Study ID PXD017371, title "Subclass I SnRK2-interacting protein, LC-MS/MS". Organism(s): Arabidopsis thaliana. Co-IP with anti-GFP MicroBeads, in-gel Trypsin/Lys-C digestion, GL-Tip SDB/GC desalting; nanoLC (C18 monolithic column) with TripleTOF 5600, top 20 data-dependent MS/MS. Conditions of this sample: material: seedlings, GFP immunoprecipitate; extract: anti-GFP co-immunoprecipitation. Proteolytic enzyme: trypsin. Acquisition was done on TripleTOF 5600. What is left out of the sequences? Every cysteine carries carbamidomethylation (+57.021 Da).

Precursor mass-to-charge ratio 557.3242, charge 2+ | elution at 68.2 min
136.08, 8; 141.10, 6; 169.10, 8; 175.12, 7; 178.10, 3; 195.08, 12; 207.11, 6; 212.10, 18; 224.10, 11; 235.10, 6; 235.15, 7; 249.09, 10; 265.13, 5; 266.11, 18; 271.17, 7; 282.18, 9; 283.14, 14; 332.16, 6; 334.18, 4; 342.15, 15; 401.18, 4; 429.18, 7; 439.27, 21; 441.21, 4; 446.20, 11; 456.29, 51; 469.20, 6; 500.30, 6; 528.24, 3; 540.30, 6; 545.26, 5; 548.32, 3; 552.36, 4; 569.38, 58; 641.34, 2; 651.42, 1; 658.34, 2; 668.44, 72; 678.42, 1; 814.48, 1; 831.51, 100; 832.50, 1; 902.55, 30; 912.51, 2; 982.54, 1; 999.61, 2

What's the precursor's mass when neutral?
The m/z less the proton mass (1.00728), all multiplied by 2, is 1112.634 Da.

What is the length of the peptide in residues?
The peptide is 10 residues long.

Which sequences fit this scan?
NPAYVLPALR
Confidence: 0.99
Next best: none in contention

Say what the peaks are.
y1 +R 175.12; y4 +PAL 456.29; y5 +L 569.38; y6 +V 668.44; y7 +Y 831.51; y8 +A 902.55; y9²⁺ +P 500.30; b2 +NP 212.10; b3 +A 283.14; b4 +Y 446.20; y2-NH3 271.17; y4-NH3 439.27; y6-NH3 651.42; y7-NH3 814.48; b2-NH3 195.08; b3-H2O 265.13; b3-NH3 266.11; b4-NH3 429.18; b5-NH3 528.24; precursor-H2O²⁺ 548.32; int PA-CO 141.10; int PA 169.10; int LPA 282.18; int PAY 332.16; int AYV 334.18; Imm-Y 136.08